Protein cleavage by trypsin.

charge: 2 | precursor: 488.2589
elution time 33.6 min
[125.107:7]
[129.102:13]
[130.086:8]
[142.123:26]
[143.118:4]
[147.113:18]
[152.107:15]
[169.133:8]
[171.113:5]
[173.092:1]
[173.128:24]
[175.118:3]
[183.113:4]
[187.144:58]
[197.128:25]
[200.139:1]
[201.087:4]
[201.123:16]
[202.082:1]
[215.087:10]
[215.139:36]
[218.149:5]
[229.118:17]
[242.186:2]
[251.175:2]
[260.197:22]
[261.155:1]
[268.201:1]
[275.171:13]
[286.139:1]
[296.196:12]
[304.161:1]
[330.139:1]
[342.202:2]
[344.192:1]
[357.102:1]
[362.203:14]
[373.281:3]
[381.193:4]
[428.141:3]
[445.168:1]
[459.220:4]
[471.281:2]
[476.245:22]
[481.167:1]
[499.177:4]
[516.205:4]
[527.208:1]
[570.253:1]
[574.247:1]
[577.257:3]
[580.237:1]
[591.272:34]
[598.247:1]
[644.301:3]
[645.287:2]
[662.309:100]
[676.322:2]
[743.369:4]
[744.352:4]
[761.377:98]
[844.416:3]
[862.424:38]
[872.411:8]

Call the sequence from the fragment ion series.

For precursor m/z 488.2589 and charge 2+: neutral mass 974.503 Da.

y ladder as read from the C-terminus, with water plus a proton (19.018) as the base:
y1 147.113: +128.095 = K
y2 218.149: +71.036 = A
y3 275.171: +57.022 = G
y4 362.203: +87.032 = S
y5 476.245: +114.042 = N
y6 591.272: +115.027 = D
y7 662.309: +71.037 = A
y8 761.377: +99.068 = V
y9 862.424: +101.047 = T
From the end of the y ladder to the whole peptide (MH+): 113.09 = L/I

Record: peptide LTVADNSGAK, matched; mass 974.503 Da, calculated. The masses do not tell L from I, so that choice is not read from the ladders.

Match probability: 99%
Interpreted peaks: 129.102 [y1-H2O]; 130.086 [y1-NH3]; 143.118 [int(VA-CO)]; 147.113 [y1]; 171.113 [int(VA)]; 187.144 [a2]; 197.128 [b2-H2O]; 200.139 [y2-H2O]; 201.123 [y2-NH3]; 202.082 [int(NS)]; 215.139 [b2]; 218.149 [y2]; 275.171 [y3]; 286.139 [int(VAD)]; 296.196 [b3-H2O]; 330.139 [int(NSGA)]; 344.192 [y4-H2O]; 362.203 [y4]; 381.193 [y8^2]; 459.220 [y5-NH3]; 476.245 [y5]; 574.247 [y6-NH3]; 591.272 [y6]; 644.301 [y7-H2O]; 645.287 [y7-NH3]; 662.309 [y7]; 743.369 [y8-H2O]; 744.352 [y8-NH3]; 761.377 [y8]; 844.416 [y9-H2O]; 862.424 [y9]